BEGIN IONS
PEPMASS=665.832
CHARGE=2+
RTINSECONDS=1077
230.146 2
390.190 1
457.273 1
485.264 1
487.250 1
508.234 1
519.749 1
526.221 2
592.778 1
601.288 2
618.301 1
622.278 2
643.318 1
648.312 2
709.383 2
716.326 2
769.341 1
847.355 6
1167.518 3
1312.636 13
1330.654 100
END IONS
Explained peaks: 1330.654 = parent, 1167.518 = b10-17, 709.383 = y6, 230.146 = y2-18, 622.278 = b5, 508.234 = b4, 592.778 = b10^2, 769.341 = b6
Candidate peptides: {"KDTYNFNSITK": "very likely"}
Elemental formula: C59H91N15O20; Calculated mass: 1329.6565 Da; Intensity explained: 76%; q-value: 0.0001; Observed mass: 1329.649 Da

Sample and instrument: Peptides were produced with trypsin as the protease.